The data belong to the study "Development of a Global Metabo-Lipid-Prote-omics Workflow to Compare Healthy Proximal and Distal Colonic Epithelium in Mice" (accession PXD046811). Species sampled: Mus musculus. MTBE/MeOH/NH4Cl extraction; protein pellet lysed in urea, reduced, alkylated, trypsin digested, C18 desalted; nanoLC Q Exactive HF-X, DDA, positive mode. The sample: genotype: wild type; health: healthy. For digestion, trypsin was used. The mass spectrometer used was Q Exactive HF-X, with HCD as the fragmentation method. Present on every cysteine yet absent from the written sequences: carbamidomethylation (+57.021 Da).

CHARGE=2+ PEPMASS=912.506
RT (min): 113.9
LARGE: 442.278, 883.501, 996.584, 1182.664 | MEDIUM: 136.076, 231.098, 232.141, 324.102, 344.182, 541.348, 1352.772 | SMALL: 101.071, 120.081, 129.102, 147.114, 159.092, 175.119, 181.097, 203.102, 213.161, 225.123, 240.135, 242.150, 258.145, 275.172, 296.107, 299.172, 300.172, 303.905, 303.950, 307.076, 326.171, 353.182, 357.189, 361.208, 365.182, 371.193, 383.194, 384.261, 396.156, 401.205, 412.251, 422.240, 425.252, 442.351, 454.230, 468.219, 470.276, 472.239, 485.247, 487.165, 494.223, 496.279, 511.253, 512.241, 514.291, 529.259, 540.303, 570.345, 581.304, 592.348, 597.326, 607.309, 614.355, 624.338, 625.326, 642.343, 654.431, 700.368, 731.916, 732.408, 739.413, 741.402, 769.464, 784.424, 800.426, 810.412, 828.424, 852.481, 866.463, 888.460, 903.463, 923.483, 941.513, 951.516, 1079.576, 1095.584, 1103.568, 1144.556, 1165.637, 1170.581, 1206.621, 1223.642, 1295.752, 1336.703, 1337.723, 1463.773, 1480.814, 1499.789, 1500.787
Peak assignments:
101.071,imm Q
159.092,imm W
175.119,y(1)
203.102,a(2)
213.161,IV internal
231.098,b(2)
232.141,y(2)
242.150,LQ internal
299.172,LQG internal
300.172,LW internal
326.171,b(3)-H2O
344.182,b(3)
353.182,ELQ-H2O internal
371.193,ELQ internal
425.252,y(4)-NH3
442.278,y(4)
454.230,b(4)-H2O
470.276,GLWI internal
472.239,b(4)
511.253,b(5)-H2O
512.241,b(5)-NH3
529.259,b(5)
541.348,y(5)
614.355,a(6)
624.338,b(6)-H2O
625.326,b(6)-NH3
642.343,b(6)
654.431,y(6)
731.916,y(13)-H2O^2+
732.408,y(13)-NH3^2+
769.464,y(7)
810.412,b(7)-H2O
828.424,b(7)
883.501,y(8)
941.513,b(8)
996.584,y(9)
1165.637,y(10)-NH3
1170.581,b(10)
1182.664,y(10)
1295.752,y(11)
1352.772,y(12)
Shortlist:
1) TELQGLWINDIVPIGR, probability 0.99
Intensity explained: 72%
Bonds covered: 13 of 15
From protein: Gasdermin-C2 (Gsdmc2, Q2KHK6)
Order not fixed by the main ion series: T1-E2, P13-I14